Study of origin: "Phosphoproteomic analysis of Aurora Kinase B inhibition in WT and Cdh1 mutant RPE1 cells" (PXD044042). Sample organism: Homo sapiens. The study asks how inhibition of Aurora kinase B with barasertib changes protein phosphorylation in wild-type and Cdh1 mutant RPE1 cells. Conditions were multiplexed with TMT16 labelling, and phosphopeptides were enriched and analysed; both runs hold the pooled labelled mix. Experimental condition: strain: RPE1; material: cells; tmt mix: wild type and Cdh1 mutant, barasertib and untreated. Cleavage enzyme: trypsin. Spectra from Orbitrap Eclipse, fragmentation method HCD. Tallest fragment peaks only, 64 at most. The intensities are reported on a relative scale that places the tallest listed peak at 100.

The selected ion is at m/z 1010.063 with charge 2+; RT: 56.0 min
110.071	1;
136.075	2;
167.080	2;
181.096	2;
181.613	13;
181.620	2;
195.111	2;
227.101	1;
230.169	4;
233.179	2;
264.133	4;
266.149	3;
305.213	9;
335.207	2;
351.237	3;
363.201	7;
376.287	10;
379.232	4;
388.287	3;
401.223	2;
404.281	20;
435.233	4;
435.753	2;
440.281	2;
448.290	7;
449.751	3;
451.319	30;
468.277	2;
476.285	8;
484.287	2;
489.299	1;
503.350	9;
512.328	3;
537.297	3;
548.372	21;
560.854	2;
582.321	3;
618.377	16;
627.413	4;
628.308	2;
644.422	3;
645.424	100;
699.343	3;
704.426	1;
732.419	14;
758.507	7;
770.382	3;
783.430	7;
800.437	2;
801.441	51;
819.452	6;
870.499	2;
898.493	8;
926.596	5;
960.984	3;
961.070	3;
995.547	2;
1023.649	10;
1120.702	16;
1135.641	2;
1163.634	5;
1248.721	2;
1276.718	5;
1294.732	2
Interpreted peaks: {"195.111": "int PP", "266.149": "int PPA", "305.213": "whole tag", "363.201": "int PPPA", "376.287": "a1", "379.232": "int PPAL", "404.281": "b1", "451.319": "y1", "476.285": "int PPPAL", "503.350": "b2", "512.328": "y7++", "548.372": "y2", "560.854": "y8++", "618.377": "b3", "627.413": "y3-H2O", "645.424": "y3", "704.426": "a4", "732.419": "b4", "758.507": "y4", "801.441": "b5-H3PO4", "898.493": "b6-H3PO4", "926.596": "y6", "961.070": "prec-H3PO4++", "995.547": "b7-H3PO4", "1023.649": "y7", "1120.702": "y8", "1163.634": "b9-H3PO4", "1276.718": "b10-H3PO4"}
Assignment: [+304.2071]-VVDNS[+79.9663]PPPALPPK[+304.2071]
Confidence in the match: 0.99
Other candidates: none in contention
Modified residues: a TMTpro tag on the N-terminus, phosphorylation on S5 and a TMTpro tag on K13
Chemical formula: C77[13C]14H150N17[15N]4O27P
Calculated mass: 2018.1099 Da
Backbone bonds with an ion: 11 of 12
From protein: Rap guanine nucleotide exchange factor 1 (RAPGEF1, Q13905)
Protein positions: 277-289
Taxon: Homo sapiens
Order not fixed by the main ion series: P8-A9